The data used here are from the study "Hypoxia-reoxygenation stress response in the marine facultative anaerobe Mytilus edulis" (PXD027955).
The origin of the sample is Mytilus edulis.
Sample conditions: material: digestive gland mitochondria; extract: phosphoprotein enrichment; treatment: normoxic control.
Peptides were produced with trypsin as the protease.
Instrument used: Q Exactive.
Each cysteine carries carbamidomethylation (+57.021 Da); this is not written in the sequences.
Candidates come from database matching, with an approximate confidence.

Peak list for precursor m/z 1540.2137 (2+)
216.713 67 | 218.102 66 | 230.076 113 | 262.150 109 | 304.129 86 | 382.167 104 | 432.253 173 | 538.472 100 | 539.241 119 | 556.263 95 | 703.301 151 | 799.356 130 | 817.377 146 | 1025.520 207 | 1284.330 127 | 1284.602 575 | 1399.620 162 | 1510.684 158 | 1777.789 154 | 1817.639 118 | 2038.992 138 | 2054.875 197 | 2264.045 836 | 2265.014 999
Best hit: DNVAGVM[Oxidation]LPIFESYQDGSDSYELTGLSR
Match confidence: very likely, 90%
Mods: oxidation on M7 | Elemental formula: C133H203N33O49S | Precursor mass error: +0.0 ppm | Matched intensity: 66% | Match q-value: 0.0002 | From protein: ATPeV1D (MEDL_53094, A0A8S3UEZ0) | Protein positions: 99-126 | Taxon: Mytilus edulis | Order not fixed by the main ion series: D1-N2, V3-V6, P9-E12, S13-Q15, G17-D19, S20-T24, G25-L26, S27-R28
Peak assignments: 230.076: b2, 262.150: y2, 304.129: int. GVM[Oxidation], 382.167: b4-H2O, 432.253: y4, 539.241: b6-NH3, 556.263: b6, 703.301: b7, 799.356: b8-NH3, 1025.520: y9, 1284.602: y12, 1399.620: y13, 1510.684: y14-NH3, 1777.789: y16, 2054.875: b19, 2264.045: y20